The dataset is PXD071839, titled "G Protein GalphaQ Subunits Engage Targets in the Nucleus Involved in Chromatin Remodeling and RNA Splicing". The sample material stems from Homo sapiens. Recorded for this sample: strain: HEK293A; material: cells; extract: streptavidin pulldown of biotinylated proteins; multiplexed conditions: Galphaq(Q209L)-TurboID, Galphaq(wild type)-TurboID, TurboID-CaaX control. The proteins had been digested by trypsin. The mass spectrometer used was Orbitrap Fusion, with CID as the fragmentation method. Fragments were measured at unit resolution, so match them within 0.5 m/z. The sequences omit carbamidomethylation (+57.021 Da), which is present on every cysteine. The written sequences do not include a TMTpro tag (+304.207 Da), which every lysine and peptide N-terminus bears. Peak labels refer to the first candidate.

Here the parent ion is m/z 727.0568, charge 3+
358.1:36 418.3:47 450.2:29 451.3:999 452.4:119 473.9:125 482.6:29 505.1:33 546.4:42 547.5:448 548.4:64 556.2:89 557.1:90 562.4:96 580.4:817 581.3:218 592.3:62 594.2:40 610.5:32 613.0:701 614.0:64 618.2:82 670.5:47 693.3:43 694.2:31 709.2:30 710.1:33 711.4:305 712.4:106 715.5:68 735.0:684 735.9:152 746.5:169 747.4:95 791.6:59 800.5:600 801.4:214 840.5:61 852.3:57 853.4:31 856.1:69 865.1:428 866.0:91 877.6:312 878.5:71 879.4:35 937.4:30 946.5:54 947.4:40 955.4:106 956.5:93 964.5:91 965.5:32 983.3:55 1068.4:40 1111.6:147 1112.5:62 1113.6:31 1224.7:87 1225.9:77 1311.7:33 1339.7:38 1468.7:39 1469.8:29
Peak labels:
418.3	b1
451.3	y1
452.4	y1 iso1
473.9	b6-H2O++
546.4	b2
547.5	b7-H2O++
556.2	b7++
562.4	y2-H2O
580.4	y2
581.3	y2 iso1
613.0	b8++
670.5	b9++
693.3	y3-H2O
711.4	y3
712.4	y3 iso1
735.0	b10++
746.5	b4
747.4	b4 iso1
800.5	b11++
840.5	y4
856.1	b12-H2O++
865.1	b12++
877.6	b5
878.5	b5 iso1
937.4	y5-H2O
946.5	b6-H2O
947.4	b6-H2O iso1
955.4	y5
964.5	b6
965.5	b6 iso1
1068.4	y6
1111.6	b7
1112.5	b7 iso1
1224.7	b8
1225.9	b8 iso1
1339.7	b9
1468.7	b10
1469.8	b10 iso1
Putative IDs:
- LQSIMSFLDEMEK [almost certain]
Calculated mass: 2178.1562 Da | Intensity explained: 83% | Bond coverage: 11 of 12 | Protein: Centrosomal protein of 131 kDa (CEP131, Q9UPN4) | Organism: Homo sapiens | Observed mass: 2178.149 Da | Residues whose order the peaks leave open: S3-I4